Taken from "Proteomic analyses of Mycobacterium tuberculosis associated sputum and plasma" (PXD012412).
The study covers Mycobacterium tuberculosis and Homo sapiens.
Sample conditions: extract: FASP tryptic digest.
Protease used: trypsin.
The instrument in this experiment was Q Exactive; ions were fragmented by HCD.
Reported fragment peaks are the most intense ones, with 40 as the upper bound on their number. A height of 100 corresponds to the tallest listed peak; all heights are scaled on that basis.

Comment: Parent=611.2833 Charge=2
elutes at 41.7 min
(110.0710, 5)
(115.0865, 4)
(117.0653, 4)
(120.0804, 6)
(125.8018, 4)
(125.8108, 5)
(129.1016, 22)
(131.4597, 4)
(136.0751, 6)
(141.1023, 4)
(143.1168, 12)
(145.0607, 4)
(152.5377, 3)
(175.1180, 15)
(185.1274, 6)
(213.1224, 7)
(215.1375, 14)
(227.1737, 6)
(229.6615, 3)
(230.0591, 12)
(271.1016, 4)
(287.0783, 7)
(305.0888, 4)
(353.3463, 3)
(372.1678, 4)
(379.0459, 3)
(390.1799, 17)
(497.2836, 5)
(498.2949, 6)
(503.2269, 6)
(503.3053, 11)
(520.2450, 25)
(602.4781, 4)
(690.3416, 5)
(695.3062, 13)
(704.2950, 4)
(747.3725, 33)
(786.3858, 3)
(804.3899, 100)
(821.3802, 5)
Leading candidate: GSCGIGGGIGGGSSR, 0.99
Modified residues: none
Elemental formula: C46H80N18O19S
Intensity explained: 53%
Bond coverage: 7 of 14
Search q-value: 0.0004
Residues the ladder does not order: G1-S2, C3-G4, G8-I9, G10-S14
Fragment ions: 804.39 -> y10; 747.37 -> y9; 520.25 -> y6; 175.12 -> y1; 230.06 -> b3-H2O; 287.08 -> b4-H2O; 503.23 -> y6-NH3; 690.34 -> y8; 305.09 -> b4; 145.06 -> b2; 117.07 -> a2; 786.39 -> y10-H2O